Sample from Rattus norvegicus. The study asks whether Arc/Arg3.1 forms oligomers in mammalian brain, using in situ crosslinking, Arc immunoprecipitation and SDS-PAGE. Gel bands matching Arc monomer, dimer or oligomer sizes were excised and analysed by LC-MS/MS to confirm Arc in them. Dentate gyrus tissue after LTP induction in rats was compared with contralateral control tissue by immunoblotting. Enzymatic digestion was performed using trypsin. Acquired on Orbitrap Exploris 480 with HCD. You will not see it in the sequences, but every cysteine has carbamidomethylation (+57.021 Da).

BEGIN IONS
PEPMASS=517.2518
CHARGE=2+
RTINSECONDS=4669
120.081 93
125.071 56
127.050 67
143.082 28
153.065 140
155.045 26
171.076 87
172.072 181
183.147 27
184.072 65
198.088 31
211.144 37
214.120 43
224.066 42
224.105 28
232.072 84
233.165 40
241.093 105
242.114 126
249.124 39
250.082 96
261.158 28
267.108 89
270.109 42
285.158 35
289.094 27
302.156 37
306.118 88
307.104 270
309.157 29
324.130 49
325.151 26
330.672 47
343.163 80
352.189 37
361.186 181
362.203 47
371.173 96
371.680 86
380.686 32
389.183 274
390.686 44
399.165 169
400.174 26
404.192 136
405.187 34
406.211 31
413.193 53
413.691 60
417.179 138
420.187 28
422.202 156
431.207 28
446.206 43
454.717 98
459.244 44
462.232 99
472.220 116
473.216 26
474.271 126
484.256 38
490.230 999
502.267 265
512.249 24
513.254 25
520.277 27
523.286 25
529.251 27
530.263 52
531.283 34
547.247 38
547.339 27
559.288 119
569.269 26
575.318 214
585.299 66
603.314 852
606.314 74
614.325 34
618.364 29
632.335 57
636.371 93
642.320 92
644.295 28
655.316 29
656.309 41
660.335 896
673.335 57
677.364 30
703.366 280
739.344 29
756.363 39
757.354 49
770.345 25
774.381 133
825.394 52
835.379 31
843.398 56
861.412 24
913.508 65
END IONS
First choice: ELMLGEDAR
Match confidence: 75%
Not ruled out: anything else - 25%
Measured neutral mass: 1032.489 Da
Ion assignments: 361.186: y3, 490.230: y4, 547.247: y5, 660.335: y6, 330.672: y6^2, 673.335: b6, 472.220: y4-H2O, 642.320: y6-H2O, 655.316: b6-H2O, 770.345: b7-H2O, 302.156: int MLG